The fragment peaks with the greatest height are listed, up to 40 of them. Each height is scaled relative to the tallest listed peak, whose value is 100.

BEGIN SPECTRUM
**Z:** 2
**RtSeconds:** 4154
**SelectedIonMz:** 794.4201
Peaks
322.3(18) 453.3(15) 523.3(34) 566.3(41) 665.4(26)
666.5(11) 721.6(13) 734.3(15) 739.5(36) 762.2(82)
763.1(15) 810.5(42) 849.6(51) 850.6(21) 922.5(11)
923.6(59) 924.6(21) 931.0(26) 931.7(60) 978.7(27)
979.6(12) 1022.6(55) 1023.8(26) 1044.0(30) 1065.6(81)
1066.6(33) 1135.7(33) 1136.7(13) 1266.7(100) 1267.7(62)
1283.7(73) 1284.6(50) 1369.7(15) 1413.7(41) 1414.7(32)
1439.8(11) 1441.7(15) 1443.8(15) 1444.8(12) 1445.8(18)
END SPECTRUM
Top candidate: (+304.21)-W(+31.99)SEALVLYDR
Assignment confidence: very likely
Monoisotopic mass: 1586.8247 Da
Precursor mass error: +0.6 ppm
Explained intensity: 53%
Bond coverage: 8 of 9
Protein match: Signal recognition particle subunit SRP68 (Srp68, A0A8I6G2B2)
Position in protein: 546-555
Labelled peaks: 1065.6: y9+ | 923.6: b5+ | 1022.6: b6+ | 849.6: y7+ | 810.5: b4+ | 566.3: y4+ | 1413.7: b9+ | 739.5: b3+ | 523.3: b1+ | 1066.6: y9+ isotope | 1135.7: b7+ | 1414.7: b9+ isotope | 978.7: y8+ | 665.4: y5+ | 1023.8: b6+ isotope | 924.6: b5+ isotope | 850.6: y7+ isotope | 453.3: y3+ | 1136.7: b7+ isotope | 979.6: y8+ isotope | 666.5: y5+ isotope

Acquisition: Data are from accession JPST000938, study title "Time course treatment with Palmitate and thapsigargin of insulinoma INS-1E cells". Taxonomy: Rattus rattus. Sample conditions: material: INS-1E insulinoma cells; strain: INS-1E. Protease used: trypsin. Spectra were recorded on LTQ Orbitrap Velos using CID fragmentation. Fragment tolerance: 0.5 m/z.